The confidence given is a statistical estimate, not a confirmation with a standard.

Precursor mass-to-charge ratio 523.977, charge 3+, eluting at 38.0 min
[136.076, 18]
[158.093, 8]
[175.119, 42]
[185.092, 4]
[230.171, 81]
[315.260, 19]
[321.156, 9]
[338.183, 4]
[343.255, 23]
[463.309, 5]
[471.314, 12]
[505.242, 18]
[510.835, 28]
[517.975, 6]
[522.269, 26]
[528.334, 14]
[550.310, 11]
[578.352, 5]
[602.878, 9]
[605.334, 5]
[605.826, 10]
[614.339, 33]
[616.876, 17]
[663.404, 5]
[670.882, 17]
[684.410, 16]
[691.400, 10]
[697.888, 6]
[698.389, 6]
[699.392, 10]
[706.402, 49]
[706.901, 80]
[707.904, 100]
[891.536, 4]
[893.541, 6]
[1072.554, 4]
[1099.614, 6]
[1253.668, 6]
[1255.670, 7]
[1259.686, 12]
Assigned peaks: {"y1+ +R": 175.119, "y2+ +Y": 338.183, "y4+ +PS": 522.269, "y7+ +GYK(tmt)": 1099.614, "y7++": 550.310, "y8++ +Q": 614.339, "b1+ +(tmt)-I": 343.255, "b2+ +Q": 471.314, "b3+ +G": 528.334, "b4+ +Y": 691.400, "b7++ +K(tmt)PS": 616.876, "y1-NH3+": 158.093, "y2-NH3+": 321.156, "y4-NH3+": 505.242, "y8-H2O++": 605.334, "y8-NH3++": 605.826, "a1+": 315.260, "a4+": 663.404, "precursor-H2O+++": 517.975, "internal-GYK(tmt)": 578.352, "imm. Y": 136.076, "whole tag": 230.171}
Matches:
#1 (tmt)-IQGYK(tmt)PSYR	very strong, 99%
Modifications: a TMT 6/10/11-plex tag on the N-terminus and a TMT 6/10/11-plex tag on K5
Explained intensity: 51%
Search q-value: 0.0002
Precursor neutral mass: 1568.909 Da

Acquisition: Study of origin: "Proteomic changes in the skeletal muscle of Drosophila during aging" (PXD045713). Sample: Drosophila melanogaster. The study asks how the skeletal muscle proteome of Drosophila changes with age, as part of work on the ubiquitin-conjugating enzyme UBE2D/eff in proteostasis. Thoraces from young (1-week) and old (8-week) male w1118 flies (5 biological replicates each) were TMT-labelled, pooled and fractionated, so every run holds all samples. Sample conditions: run type: fraction series; strain: w1118; material: thorax (skeletal muscle), male; mixed conditions: age 1 week and 8 weeks; fraction: 9. Digestion of the proteins employed trypsin. Note that the data were acquired on Orbitrap Fusion with HCD fragmentation.